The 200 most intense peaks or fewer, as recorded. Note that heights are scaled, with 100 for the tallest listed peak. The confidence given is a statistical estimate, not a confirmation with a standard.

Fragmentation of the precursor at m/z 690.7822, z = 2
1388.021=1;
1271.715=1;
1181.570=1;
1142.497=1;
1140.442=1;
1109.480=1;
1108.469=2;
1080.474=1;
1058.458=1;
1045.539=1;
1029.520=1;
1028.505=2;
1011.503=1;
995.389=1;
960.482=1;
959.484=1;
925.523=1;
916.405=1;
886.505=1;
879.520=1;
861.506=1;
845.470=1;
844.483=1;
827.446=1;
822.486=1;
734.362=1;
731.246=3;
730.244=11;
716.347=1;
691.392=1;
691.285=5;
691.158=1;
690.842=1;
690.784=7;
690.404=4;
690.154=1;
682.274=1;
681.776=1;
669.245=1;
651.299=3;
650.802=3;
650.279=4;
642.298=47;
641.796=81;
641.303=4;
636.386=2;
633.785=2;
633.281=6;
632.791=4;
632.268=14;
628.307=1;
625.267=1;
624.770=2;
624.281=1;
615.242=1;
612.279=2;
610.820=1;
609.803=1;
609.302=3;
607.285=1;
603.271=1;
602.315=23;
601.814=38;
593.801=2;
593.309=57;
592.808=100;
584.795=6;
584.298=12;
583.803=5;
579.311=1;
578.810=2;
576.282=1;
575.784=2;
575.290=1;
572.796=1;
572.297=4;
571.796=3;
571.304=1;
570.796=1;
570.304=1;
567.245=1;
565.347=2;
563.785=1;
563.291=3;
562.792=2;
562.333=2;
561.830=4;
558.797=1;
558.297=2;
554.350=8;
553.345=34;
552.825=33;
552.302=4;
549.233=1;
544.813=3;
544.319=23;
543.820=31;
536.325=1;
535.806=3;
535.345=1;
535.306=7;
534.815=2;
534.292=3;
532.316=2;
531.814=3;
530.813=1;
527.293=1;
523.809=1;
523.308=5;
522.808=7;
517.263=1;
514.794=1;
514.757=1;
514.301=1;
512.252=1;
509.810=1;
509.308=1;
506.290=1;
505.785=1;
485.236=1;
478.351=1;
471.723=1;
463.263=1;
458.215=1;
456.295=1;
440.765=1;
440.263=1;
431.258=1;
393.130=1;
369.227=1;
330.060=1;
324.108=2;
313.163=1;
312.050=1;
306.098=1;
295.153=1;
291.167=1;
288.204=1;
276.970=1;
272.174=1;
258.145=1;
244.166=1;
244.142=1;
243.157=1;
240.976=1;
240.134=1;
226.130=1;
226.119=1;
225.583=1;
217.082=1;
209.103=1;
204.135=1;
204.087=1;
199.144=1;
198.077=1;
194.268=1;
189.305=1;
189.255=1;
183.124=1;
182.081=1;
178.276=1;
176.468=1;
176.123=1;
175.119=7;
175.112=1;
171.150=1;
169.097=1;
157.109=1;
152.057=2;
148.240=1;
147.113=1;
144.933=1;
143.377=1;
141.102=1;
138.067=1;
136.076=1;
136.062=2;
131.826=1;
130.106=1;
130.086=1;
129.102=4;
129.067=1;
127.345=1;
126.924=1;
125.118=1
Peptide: unidentified
Precursor neutral mass: 1379.550 Da

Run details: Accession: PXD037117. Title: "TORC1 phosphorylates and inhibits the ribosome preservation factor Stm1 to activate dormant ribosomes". Species listed for the study: Saccharomyces cerevisiae and Homo sapiens. Recorded for this sample: extract: phosphopeptides (Fe(III)-IMAC enrichment). MS used: Orbitrap Fusion Lumos.